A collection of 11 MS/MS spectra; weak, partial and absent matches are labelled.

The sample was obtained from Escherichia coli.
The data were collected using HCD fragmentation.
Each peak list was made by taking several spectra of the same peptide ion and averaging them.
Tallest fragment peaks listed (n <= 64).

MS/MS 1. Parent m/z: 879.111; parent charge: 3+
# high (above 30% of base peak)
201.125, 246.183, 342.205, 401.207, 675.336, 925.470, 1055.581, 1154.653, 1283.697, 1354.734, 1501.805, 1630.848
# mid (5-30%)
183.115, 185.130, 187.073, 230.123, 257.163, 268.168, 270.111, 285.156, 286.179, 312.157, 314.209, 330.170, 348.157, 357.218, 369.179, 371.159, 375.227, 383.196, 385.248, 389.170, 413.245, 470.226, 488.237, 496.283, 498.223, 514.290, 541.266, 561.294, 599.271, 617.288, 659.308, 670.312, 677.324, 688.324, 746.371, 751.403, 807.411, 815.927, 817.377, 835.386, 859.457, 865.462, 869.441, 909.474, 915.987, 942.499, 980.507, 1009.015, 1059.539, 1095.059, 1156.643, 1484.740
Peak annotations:
- y2, 246.183
- y3, 375.227
- y5, 561.294
- y6, 675.336
- y7, 746.371
- y8, 859.457
- b3, 342.205
- b4, 413.245
- b5, 514.290
- y3-H2O, 357.218
- y16-NH3(2+), 909.474
- b5-H2O, 496.283
- a2, 201.125
- a3, 314.209
- a4, 385.248
- int IAT-H2O, 268.168
- int IAT, 286.179
- int ETV-H2O, 312.157
- int ETV, 330.170
- int EFA, 348.157
- int TGET, 389.170
- int DIAT, 401.207
Peptide: LDIATGETVEFAEVLM[Carbamidomethyl]IANGEEVK, probability 85%
PTMs: carbamidomethylation on M16
Formula: C115H187N27O41S
Share of listed intensity explained: 37%

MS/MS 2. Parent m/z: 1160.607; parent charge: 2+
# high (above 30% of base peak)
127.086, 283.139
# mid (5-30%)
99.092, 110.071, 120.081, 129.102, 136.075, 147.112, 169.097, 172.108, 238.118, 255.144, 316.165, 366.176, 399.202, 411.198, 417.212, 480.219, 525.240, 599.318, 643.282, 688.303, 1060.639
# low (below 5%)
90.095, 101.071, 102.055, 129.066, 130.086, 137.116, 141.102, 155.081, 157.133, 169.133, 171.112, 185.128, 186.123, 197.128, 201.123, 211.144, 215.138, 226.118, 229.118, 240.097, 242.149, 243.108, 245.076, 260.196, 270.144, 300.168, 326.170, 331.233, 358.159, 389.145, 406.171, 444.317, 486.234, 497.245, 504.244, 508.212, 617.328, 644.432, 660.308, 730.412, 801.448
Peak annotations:
- y1, 147.112
- y2, 260.196
- y3, 331.233
- y4, 444.317
- y6, 644.432
- y10, 1060.639
- y1-H2O, 129.102
- y1-NH3, 130.086
- b4-H2O, 508.212
- Imm-Q, 101.071
- Imm-E, 102.055
- Imm-F, 120.081
- Imm-Y, 136.075
Peptide: [Carboxymethyl]-PQQNYLDELTPAFTSLLAIK, probability 90%
PTMs: carboxymethylation on the N-terminus
Formula: C106H166N24O34
Share of listed intensity explained: 15%

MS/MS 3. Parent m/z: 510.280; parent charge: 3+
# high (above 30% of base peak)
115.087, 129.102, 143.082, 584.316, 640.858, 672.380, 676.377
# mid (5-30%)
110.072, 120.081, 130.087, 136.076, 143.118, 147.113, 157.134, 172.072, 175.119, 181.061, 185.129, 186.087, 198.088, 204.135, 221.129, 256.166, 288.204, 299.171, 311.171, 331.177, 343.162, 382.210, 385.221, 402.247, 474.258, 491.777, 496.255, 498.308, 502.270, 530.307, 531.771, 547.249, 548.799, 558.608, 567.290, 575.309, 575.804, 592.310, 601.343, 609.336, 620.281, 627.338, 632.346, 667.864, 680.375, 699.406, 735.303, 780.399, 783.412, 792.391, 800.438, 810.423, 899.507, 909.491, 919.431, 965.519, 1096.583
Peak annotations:
- y1, 175.119
- y2, 288.204
- y3, 402.247
- y4, 530.307
- y5, 601.343
- y6, 672.380
- y7, 800.438
- y8, 899.507
- b2, 143.082
- b3, 256.166
- y3-NH3, 385.221
- y5-NH3, 584.316
- y7-NH3, 783.412
- y10-CH4SO, 1096.583
- a2, 115.087
- int AL-CO, 157.134
- int AL, 185.129
- int VQA, 299.171
Peptide: AALA[Trimethyl]NM[Oxidation]VQAAQNLR, probability 99%
PTMs: trimethylation on A4 and oxidation on M6
Formula: C64H113N21O20S
Share of listed intensity explained: 48%

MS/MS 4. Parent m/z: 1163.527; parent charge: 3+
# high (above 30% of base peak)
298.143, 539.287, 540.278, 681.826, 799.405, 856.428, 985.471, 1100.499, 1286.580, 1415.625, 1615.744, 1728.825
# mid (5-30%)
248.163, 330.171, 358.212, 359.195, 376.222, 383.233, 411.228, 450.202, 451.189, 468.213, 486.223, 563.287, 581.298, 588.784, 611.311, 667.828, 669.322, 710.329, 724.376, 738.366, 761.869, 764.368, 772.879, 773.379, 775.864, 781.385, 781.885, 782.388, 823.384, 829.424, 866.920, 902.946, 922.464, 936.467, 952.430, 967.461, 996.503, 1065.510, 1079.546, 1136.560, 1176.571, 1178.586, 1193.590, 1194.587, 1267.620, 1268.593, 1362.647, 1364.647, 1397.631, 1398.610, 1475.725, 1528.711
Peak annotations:
- y2, 248.163
- y3, 376.222
- y4, 539.287
- y6, 799.405
- y7, 856.428
- y8, 985.471
- y9, 1100.499
- y10, 1286.580
- y11, 1415.625
- y12, 1528.711
- y13, 1615.744
- y14, 1728.825
- y3-H2O, 358.212
- y3-NH3, 359.195
- y8-H2O, 967.461
- y11-NH3, 1398.610
- int PEA, 298.143
- int SLE, 330.171
- int PEAI, 411.228
- int PEAIE, 540.278
- int PEAIEA, 611.311
Peptide: ST[GG]PEAIEAIMDGMNWLSLEWDEGPYYQTK, probability 90%
PTMs: a diglycine remnant of ubiquitin on T2
Formula: C155H226N36O52S2
Share of listed intensity explained: 63%

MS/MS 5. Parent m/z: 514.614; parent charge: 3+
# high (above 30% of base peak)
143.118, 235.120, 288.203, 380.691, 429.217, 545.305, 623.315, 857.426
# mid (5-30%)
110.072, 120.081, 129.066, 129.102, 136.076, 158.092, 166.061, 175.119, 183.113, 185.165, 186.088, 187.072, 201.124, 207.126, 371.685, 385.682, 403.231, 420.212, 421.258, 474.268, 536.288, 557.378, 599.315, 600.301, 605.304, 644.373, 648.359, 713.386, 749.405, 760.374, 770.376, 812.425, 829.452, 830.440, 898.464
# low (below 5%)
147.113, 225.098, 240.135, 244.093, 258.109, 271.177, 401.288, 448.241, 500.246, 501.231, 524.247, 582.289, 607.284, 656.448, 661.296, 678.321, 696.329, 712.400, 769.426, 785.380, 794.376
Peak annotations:
- y1, 175.119
- y2, 288.203
- y3, 403.231
- y4, 474.268
- y5, 545.305
- y6, 644.373
- y8, 829.452
- b2, 129.066
- b3, 244.093
- b5, 501.231
- b6, 600.301
- b7, 713.386
- b9, 898.464
- y1-NH3, 158.092
- y2-NH3, 271.177
- y8-NH3, 812.425
- b6-H2O, 582.289
- int AAD, 258.109
Peptide: GADKQ[Deamidated]VIGQVAADLR, probability 55%; or GADKQVIGQ[Deamidated]VAADLR, probability 40%

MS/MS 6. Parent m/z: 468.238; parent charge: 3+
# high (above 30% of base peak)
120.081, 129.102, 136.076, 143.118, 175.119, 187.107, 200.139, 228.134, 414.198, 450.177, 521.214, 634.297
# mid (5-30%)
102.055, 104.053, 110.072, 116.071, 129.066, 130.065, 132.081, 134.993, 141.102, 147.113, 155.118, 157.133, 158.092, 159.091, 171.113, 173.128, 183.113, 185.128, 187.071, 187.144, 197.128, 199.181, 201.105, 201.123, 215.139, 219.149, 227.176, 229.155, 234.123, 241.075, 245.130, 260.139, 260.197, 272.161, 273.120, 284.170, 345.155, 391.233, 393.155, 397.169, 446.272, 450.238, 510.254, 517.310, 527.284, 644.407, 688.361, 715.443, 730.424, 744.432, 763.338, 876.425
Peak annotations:
- y1, 175.119
- y3, 393.155
- y4, 450.177
- y5, 521.214
- y6, 634.297
- y7, 763.338
- y8, 876.425
- b2, 228.134
- b4, 414.198
- b5, 527.284
- y1-NH3, 158.092
- y2-NH3, 273.120
- b4-NH3, 397.169
- b5-NH3, 510.254
- a2, 200.139
- int AG, 129.066
- int IG-CO, 143.118
- int LA-CO, 157.133
- int IG, 171.113
- int LA, 185.128
- int GE, 187.071
- int IL-CO, 199.181
- int IL, 227.176
- int LAGC, 345.155
- Imm-E, 102.055
Peptide: NIGEILELAGCDR, probability 99%
PTMs: none
Formula: C58H99N17O21S
Share of listed intensity explained: 54%

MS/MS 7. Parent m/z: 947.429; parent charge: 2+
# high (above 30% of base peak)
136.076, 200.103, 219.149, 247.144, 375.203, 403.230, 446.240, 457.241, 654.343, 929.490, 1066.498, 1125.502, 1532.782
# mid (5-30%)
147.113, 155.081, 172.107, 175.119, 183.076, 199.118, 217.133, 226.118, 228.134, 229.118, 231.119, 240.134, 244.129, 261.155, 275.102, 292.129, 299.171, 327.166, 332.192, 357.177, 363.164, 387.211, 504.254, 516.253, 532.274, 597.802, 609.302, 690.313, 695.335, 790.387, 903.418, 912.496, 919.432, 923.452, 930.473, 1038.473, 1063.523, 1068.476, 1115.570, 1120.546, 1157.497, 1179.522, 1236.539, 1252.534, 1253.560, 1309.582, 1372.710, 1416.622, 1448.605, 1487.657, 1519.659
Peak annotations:
- y1, 147.113
- y2, 261.155
- y3, 332.192
- y4, 403.230
- y5, 532.274
- y6, 695.335
- y8, 923.452
- y9, 1038.473
- y10, 1125.502
- y11, 1253.560
- y12, 1448.605
- y13, 1519.659
- b2, 247.144
- b3, 375.203
- b4, 446.240
- y2-NH3, 244.129
- y11-NH3, 1236.539
- a2, 219.149
- int QA-CO, 172.107
- int QA, 200.103
- int VQ, 228.134
- int EV, 229.118
- int VQA, 299.171
- Imm-Y, 136.076
Peptide: FVQAY[Dioxidation]QSDEVYEAANK, probability 99%
PTMs: dioxidation on Y5
Formula: C83H120N20O31
Share of listed intensity explained: 51%

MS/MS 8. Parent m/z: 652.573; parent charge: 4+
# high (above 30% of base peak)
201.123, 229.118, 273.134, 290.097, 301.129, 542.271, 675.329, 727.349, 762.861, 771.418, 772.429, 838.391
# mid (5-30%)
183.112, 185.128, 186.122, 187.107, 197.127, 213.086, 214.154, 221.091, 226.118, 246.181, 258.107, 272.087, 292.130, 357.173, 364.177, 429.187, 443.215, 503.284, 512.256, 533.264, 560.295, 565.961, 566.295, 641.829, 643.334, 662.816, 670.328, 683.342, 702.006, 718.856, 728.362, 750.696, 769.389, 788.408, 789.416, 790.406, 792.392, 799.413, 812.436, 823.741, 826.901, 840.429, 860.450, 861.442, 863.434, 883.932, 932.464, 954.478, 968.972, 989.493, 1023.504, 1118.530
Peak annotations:
- y2, 246.181
- y4, 503.284
- y6, 675.329
- y7, 838.391
- b2, 301.129
- b4, 429.187
- b5, 542.271
- b6, 670.328
- b7, 727.349
- b7(2+), 364.177
- b8, 840.429
- b9, 954.478
- b12(2+), 641.829
- b15(2+), 792.392
- b13-H2O(2+), 683.342
- a2, 273.134
- a8, 812.436
- int YGA, 292.130
- int EQV, 357.173
- b7 M+1, 728.362
Peptide: HYGALQGLNKAETAEK[Carboxymethyl]YGDEQVK, probability 99%
PTMs: carboxymethylation on K16
Formula: C113H175N31O40
Share of listed intensity explained: 40%

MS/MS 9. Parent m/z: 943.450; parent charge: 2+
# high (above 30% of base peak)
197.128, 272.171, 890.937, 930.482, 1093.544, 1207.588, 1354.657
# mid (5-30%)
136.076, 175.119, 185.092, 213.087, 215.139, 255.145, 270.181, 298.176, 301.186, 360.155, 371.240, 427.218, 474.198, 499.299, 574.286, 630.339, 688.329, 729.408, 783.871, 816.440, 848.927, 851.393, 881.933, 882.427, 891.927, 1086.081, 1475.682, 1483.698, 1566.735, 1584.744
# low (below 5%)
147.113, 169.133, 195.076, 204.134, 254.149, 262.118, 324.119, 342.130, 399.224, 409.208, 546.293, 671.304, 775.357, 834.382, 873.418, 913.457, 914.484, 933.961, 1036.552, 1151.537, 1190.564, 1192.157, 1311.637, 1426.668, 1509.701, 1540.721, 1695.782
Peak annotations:
- y1, 175.119
- y2, 272.171
- y3, 371.240
- y4, 499.299
- y5, 630.339
- y6, 729.408
- y7, 816.440
- y8, 930.482
- y9, 1093.544
- y10, 1207.588
- y11, 1354.657
- y12, 1483.698
- y13, 1584.744
- y2-NH3, 255.145
- y8-NH3, 913.457
- y10-NH3, 1190.564
- y13-H2O, 1566.735
- y13-H2O(2+), 783.871
- int VP-CO, 169.133
- int VP, 197.128
- int FN, 262.118
- Imm-Y, 136.076
Peptide: LM[Carbamidomethyl]TEFNYNSVMQVPR, probability 70%; or [Carbamidomethyl]-LMTEFNYNSVMQVPR, probability 30%

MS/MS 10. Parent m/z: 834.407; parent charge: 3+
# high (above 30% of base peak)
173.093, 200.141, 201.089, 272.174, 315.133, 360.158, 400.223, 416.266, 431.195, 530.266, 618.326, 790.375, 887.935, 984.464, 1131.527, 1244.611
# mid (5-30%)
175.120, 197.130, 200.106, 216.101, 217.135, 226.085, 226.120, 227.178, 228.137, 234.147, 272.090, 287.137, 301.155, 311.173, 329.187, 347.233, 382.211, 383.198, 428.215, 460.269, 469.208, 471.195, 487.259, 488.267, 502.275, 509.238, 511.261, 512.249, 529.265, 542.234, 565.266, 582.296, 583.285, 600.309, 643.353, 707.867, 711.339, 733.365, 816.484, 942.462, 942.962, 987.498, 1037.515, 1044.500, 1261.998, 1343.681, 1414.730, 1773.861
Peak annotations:
- y1, 175.120
- y3, 416.266
- y5, 618.326
- y6, 733.365
- y7, 790.375
- y8, 984.464
- y9, 1131.527
- y10, 1244.611
- y11, 1343.681
- y12, 1414.730
- y12(2+), 707.867
- y15, 1773.861
- y18(2+), 1037.515
- b2, 201.089
- b3, 315.133
- b4, 428.215
- b5, 529.265
- b6, 600.309
- b17(2+), 942.462
- y5-NH3(2+), 301.155
- y16-NH3(2+), 942.962
- b5-H2O, 511.261
- b6-H2O, 582.296
- b6-NH3, 583.285
- b7-NH3, 711.339
- a2, 173.093
- a3, 287.137
- a4, 400.223
- int AQ, 200.106
- int NI-CO, 200.141
- int QP, 226.120
- int NI, 228.137
- int NIT-H2O, 311.173
- int NIT, 329.187
- int PFD, 360.158
- int PFDA, 431.195
- int PFDAV, 530.266
- int PFDAVI, 643.353
Peptide: AENITAQPFDAVIFH[Carbamidomethyl]GDSDQLR, probability 99%
PTMs: carbamidomethylation on H15
Formula: C109H165N31O37
Share of listed intensity explained: 75%

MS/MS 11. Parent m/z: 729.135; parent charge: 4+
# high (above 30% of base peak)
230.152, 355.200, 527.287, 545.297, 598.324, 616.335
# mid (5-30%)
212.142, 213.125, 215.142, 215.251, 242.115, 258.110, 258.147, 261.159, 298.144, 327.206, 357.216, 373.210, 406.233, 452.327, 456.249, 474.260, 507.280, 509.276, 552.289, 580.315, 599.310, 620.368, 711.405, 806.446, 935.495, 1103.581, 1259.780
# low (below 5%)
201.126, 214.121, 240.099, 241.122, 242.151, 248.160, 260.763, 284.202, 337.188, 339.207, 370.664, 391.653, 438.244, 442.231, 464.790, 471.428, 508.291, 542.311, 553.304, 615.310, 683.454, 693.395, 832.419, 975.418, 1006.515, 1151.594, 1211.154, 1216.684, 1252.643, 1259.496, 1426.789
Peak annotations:
- y2, 248.160
- y4, 406.233
- y5, 507.280
- y6, 620.368
- y7, 806.446
- y8, 935.495
- y9, 1006.515
- y10, 1103.581
- y10(2+), 552.289
- y11, 1216.684
- y13, 1426.789
- b2, 201.126
- y2-H2O, 230.152
- int PAE, 298.144
- int LTSA, 373.210
- int LQEA, 442.231
- y5 M+1, 508.291
Peptide: SLQEAVM[Oxidation]EEIIK[Succinyl]PILPAEWLTSATK, probability 90%
PTMs: oxidation on M7 and succinylation on K12
Formula: C131H213N29O43S
Share of listed intensity explained: 24%